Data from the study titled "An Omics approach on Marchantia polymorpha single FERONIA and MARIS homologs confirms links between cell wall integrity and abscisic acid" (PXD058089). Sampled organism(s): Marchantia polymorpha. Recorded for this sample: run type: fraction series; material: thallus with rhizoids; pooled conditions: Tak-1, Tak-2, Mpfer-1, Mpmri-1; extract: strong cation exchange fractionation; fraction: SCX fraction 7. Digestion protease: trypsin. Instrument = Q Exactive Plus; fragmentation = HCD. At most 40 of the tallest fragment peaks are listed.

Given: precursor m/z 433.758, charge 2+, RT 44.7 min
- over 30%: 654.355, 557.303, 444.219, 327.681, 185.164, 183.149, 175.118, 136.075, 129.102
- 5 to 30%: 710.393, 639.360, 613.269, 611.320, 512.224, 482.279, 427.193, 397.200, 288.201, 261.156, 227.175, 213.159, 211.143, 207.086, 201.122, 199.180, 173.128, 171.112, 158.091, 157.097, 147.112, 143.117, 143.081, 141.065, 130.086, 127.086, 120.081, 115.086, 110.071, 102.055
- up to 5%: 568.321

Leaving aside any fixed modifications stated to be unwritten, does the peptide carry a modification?
The answer is no.

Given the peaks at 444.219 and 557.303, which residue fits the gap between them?
Gap of 113.084 observed, consistent with residue mass 113.084 for leucine or isoleucine (L/I).

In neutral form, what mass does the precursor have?
865.501 Da, where the mass equals 2 times (m/z − 1.00728).

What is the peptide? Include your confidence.
VIPIGPDR (98%)

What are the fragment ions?
ion	m/z
int IG-CO	143.12
y1-NH3	158.09
int IG	171.11
y1	175.12
int IP-CO	183.15
a2	185.16
int IP	211.14
b2	213.16
y6^2	327.68
y4-NH3	427.19
y4	444.22
y5	557.30
y6	654.36

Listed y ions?
y1, y4, y5 and y6.

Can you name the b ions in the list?
b2.

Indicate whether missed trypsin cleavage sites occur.
Count: 0.